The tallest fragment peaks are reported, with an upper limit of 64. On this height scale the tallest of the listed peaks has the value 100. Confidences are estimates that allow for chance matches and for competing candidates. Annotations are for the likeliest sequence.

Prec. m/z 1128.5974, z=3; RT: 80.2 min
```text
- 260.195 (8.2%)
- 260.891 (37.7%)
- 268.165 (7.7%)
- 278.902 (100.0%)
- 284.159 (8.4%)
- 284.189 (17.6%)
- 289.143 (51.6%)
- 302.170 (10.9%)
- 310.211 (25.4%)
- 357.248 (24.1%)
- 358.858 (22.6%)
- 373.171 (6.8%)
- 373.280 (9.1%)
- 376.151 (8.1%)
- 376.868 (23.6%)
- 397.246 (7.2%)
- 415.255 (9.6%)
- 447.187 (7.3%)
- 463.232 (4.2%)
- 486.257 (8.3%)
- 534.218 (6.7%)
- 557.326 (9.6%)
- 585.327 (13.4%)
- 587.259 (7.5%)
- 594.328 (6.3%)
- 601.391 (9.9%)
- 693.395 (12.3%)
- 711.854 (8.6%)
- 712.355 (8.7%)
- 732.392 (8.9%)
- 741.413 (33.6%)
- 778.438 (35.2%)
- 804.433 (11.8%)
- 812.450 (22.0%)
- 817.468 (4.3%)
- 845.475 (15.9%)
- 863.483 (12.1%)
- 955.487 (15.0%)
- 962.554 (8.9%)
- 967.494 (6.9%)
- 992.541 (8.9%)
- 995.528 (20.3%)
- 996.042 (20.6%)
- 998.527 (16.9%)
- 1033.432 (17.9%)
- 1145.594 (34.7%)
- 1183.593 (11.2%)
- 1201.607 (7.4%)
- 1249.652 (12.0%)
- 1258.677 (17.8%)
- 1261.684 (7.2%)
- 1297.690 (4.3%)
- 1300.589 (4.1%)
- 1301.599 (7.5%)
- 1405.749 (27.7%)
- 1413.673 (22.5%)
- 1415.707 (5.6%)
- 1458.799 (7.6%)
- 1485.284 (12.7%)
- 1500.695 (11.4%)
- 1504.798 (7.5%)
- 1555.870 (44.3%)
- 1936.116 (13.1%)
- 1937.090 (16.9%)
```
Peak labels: none
ID: not identified
Observed mass: 3382.770 Da

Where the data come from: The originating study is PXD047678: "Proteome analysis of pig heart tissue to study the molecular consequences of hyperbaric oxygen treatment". Organism of origin: Sus scrofa domesticus. The proteins underwent trypsin digestion. Instrument = Q Exactive; fragmentation = HCD.